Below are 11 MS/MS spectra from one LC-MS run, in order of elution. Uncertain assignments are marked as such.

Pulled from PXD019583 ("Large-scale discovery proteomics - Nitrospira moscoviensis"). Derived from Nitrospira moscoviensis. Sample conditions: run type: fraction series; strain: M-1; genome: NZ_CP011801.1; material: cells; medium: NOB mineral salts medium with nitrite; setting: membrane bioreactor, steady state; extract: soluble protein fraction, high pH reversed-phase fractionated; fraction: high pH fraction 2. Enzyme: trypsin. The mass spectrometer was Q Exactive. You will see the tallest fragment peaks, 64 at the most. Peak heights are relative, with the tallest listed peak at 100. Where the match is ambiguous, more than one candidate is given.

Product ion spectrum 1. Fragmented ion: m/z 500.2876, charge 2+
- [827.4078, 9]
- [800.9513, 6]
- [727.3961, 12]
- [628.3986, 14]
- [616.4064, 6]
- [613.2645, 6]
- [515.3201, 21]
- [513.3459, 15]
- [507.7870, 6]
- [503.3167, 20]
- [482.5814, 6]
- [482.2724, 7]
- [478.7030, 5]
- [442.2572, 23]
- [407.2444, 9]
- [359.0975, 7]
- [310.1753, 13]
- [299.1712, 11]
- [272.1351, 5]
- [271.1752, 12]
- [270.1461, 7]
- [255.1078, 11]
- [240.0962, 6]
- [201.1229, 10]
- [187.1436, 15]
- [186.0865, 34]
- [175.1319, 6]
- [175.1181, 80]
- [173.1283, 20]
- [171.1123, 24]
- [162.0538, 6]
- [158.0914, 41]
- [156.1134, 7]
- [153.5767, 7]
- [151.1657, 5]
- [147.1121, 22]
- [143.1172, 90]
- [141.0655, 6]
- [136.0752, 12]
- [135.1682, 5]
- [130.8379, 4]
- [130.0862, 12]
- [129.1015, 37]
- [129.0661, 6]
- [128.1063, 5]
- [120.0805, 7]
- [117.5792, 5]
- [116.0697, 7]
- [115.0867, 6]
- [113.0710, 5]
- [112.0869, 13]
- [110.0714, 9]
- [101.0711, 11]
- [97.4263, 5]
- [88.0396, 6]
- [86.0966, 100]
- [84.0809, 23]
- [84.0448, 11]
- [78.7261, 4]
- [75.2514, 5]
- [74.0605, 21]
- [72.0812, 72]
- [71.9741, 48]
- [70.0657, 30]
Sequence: no peptide assigned

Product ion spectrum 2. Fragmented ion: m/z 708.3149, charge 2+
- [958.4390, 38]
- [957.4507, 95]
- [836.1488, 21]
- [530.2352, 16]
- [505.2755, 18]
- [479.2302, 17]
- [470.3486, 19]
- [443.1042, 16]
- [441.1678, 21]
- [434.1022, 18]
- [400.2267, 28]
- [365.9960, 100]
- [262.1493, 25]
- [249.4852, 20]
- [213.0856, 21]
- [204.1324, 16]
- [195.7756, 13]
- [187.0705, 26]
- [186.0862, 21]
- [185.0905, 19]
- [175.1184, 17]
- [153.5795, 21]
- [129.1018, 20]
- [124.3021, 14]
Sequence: GEGSGAPSNQMPQR
Confidence: 0.70
Not ruled out: n/a
Peak labels: 175.1184 y1, 187.0705 b2, 400.2267 y3, 441.1678 b6-18, 479.2302 y8^2+, 957.4507 y8

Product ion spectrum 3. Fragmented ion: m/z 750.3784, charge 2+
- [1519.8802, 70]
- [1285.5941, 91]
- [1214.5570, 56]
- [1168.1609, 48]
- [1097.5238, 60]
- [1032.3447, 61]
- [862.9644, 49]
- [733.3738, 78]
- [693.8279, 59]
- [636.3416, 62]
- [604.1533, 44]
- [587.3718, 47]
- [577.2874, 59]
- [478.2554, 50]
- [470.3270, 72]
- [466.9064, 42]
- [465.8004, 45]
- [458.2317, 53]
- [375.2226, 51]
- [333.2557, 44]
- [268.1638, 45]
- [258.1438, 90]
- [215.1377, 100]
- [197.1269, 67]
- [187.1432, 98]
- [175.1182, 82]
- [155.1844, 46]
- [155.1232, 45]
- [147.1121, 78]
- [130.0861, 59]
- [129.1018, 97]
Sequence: none found

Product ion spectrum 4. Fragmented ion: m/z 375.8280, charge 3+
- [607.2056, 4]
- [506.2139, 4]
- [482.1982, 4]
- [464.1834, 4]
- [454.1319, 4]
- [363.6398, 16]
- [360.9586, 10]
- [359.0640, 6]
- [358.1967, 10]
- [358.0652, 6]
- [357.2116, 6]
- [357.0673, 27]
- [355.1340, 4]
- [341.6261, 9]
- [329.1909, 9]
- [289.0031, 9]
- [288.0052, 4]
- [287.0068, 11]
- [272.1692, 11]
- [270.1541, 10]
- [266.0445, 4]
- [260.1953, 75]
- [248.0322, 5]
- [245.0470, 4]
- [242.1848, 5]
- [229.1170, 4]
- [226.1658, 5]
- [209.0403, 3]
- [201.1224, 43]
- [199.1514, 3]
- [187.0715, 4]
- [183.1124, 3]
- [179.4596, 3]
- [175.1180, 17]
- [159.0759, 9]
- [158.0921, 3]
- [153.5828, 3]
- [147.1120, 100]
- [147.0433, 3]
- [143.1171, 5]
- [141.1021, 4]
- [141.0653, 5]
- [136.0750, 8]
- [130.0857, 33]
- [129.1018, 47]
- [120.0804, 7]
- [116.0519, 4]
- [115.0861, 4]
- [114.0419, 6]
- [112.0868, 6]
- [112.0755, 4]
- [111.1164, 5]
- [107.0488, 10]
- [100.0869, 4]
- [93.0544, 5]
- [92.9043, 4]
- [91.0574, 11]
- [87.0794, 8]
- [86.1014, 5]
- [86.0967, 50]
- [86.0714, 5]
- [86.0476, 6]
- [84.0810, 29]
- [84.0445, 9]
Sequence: not identified

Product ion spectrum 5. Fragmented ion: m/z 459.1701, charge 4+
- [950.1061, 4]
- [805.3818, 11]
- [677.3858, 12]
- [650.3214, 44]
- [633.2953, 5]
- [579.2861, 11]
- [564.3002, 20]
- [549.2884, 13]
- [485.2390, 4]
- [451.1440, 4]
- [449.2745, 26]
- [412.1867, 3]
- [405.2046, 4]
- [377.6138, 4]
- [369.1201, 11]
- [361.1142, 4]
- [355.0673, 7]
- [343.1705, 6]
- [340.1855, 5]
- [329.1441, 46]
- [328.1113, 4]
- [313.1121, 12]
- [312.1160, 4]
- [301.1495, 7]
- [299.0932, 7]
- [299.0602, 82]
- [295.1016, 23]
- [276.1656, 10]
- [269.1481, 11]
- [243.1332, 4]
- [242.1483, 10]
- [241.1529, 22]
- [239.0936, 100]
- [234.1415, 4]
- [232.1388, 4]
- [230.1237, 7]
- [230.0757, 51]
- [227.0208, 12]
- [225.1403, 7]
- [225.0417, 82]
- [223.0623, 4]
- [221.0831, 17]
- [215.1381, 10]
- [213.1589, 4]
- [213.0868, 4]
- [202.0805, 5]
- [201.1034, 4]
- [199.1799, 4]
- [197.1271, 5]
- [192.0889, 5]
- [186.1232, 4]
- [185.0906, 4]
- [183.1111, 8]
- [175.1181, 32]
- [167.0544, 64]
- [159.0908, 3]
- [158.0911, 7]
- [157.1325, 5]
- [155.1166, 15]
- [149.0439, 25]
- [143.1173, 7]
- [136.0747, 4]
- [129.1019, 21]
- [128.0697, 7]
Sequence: unknown

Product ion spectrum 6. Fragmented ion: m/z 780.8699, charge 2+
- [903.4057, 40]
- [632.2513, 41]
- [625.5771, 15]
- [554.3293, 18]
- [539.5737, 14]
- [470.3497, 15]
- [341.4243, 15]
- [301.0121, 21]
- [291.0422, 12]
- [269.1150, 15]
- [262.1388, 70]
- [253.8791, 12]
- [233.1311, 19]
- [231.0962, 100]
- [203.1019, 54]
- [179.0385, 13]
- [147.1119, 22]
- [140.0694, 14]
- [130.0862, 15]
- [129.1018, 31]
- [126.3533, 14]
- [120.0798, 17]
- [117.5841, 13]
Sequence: none found

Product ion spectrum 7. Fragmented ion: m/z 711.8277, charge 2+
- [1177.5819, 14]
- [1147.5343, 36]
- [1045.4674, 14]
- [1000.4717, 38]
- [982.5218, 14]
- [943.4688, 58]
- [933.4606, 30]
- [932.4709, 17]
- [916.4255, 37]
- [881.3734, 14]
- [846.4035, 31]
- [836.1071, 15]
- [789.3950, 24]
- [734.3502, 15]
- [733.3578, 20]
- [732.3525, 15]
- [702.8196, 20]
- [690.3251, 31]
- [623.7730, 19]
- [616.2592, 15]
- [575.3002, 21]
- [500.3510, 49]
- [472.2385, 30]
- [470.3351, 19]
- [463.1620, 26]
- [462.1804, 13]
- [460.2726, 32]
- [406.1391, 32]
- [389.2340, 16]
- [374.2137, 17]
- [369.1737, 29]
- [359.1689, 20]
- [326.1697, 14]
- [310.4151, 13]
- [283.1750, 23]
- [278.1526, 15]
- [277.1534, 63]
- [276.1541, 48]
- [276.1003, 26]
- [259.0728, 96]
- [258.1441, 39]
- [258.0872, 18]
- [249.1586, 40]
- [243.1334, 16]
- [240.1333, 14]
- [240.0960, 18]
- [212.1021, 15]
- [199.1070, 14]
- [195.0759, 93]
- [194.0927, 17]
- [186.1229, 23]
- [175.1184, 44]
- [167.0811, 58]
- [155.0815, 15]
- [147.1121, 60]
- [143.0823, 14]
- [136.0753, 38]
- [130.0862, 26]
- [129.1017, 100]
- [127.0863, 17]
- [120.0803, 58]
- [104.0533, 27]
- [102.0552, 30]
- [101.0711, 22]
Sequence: unknown

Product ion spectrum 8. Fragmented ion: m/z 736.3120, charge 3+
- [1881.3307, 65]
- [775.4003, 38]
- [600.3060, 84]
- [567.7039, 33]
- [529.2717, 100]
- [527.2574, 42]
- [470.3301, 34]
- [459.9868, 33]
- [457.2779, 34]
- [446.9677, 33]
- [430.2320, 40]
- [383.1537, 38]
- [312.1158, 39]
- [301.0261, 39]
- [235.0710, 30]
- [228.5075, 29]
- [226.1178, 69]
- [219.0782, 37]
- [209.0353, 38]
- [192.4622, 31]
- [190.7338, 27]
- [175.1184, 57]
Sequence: no peptide assigned

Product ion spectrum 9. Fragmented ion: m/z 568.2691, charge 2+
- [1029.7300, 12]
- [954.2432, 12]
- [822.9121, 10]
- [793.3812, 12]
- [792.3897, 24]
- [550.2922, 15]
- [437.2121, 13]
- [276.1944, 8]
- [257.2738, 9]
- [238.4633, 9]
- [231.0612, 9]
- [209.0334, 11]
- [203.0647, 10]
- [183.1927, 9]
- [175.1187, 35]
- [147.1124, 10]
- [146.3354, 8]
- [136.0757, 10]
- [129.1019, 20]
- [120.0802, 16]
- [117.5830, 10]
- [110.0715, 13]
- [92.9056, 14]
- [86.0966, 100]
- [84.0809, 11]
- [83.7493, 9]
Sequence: DDINQLFDR
Confidence: 0.90
Not ruled out: n/a
Peak labels: 86.0966 Imm-L/I, 120.0802 Imm-F, 175.1187 y1, 203.0647 a2, 231.0612 b2, 437.2121 y3, 550.2922 y4, 792.3897 y6

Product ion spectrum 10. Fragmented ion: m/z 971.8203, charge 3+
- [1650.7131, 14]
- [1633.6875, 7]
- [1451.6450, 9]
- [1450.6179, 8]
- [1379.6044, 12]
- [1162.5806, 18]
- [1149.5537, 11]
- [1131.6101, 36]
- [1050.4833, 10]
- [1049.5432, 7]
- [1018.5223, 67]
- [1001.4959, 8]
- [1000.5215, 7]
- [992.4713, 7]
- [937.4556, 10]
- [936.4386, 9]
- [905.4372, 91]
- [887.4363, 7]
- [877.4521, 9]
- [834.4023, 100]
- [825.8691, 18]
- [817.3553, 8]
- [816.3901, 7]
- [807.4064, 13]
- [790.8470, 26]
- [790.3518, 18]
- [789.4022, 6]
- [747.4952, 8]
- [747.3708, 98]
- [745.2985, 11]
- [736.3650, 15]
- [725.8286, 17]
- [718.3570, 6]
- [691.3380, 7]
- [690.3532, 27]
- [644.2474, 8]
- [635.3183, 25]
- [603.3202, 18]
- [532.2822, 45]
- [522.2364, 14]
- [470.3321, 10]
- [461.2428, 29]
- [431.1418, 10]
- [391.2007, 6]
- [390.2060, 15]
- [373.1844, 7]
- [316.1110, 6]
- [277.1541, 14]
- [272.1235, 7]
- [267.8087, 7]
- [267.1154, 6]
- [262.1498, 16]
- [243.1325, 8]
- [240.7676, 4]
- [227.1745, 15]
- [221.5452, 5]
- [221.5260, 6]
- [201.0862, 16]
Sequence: no peptide assigned

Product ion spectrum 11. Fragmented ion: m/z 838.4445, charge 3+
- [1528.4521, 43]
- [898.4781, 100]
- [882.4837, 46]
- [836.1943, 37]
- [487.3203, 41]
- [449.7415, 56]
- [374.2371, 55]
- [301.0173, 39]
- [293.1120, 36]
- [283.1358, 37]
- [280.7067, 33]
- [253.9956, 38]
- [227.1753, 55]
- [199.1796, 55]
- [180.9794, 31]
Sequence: LLGLTPPQVYETATFYTMLNLK
Confidence: 0.60
Not ruled out: n/a
Peak labels: 199.1796 a2, 227.1753 b2, 374.2371 y3, 487.3203 y4, 882.4837 y7